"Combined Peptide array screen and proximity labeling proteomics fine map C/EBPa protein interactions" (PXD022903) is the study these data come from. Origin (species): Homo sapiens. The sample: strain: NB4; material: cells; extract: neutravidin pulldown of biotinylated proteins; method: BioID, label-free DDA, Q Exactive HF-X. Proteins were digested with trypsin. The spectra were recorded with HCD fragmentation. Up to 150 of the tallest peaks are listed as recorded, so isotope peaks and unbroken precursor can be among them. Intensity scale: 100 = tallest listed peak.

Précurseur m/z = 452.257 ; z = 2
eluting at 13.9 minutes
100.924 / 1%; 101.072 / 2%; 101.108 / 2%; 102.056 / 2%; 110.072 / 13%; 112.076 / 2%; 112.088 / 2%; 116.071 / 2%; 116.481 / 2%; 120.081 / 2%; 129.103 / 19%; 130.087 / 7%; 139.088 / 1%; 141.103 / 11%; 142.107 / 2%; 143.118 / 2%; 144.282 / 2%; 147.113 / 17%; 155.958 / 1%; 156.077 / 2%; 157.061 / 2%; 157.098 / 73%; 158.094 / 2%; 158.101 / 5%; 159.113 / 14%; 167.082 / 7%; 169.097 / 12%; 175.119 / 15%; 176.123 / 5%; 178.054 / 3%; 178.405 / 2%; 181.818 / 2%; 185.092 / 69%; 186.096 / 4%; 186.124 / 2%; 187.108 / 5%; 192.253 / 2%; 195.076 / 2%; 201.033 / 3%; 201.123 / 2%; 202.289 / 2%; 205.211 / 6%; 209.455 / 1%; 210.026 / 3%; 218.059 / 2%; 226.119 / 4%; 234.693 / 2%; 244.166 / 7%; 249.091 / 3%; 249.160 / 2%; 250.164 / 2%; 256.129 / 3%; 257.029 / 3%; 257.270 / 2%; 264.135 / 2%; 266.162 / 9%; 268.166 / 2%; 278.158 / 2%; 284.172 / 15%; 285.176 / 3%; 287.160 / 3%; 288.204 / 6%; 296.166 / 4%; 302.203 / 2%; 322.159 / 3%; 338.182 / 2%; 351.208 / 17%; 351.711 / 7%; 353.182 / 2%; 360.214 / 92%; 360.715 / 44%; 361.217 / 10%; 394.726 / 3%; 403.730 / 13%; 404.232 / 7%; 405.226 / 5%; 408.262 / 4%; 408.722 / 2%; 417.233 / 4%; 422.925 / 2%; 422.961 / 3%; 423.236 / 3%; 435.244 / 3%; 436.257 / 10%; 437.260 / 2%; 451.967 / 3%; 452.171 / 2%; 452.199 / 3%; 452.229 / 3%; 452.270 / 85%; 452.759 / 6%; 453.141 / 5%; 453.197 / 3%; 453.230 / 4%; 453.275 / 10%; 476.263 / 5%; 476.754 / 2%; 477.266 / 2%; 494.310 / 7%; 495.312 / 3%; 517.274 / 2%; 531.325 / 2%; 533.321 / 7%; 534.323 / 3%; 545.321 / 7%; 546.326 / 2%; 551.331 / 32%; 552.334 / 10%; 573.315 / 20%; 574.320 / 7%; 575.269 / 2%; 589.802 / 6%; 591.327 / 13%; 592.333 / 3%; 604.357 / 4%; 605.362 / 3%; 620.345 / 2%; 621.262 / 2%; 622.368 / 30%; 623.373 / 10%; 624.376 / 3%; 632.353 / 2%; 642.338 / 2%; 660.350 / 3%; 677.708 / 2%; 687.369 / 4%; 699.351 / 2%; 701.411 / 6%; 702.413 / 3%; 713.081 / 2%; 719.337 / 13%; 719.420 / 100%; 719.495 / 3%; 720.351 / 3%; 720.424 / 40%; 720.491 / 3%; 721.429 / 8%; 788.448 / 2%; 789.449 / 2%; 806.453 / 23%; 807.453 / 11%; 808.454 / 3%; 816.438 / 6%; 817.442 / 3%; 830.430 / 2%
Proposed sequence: PSPAGPLHK [0.99]
Mods: none | Formula: C41H66N12O11 | Calculated mass: 902.4974 Da | Explained intensity: 64% | Bond coverage: 7 of 8 | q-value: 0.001 | From protein: CCAAT/enhancer-binding protein epsilon (CEBPE, Q15744) | Location: 187-195
Annotation:
147.11: y(1) +K
284.17: y(2) +H
494.31: y(4) +PL
551.33: y(5) +G
622.37: y(6) +A
719.42: y(7) +P
360.21: y(7)++
806.45: y(8) +S
403.73: y(8)++
185.09: b(2) +PS
353.18: b(4) +PA
620.35: b(7) +GPL
129.10: y(1)-H2O
130.09: y(1)-NH3
266.16: y(2)-H2O
788.45: y(8)-H2O
394.73: y(8)-H2O++
167.08: b(2)-H2O
264.14: b(3)-H2O
157.10: a(2)
141.10: int. PA-CO
169.10: int. PA
226.12: int. PAG
256.13: int. SPA
268.17: int. GPL
405.23: int. GPLH
436.26: int. PAGPL
573.32: int. PAGPLH
101.11: immonium K
110.07: immonium H
142.11: int. PA-CO 13C
158.10: a(2) 13C
186.10: b(2) 13C
285.18: y(2) 13C
360.72: y(7)++ 13C
361.22: y(7)++ 13C2
404.23: y(8)++ 13C
437.26: int. PAGPL 13C
495.31: y(4) 13C
552.33: y(5) 13C
574.32: int. PAGPLH 13C
623.37: y(6) 13C
624.38: y(6) 13C2
720.42: y(7) 13C
721.43: y(7) 13C2
789.45: y(8)-H2O 13C
807.45: y(8) 13C
808.45: y(8) 13C2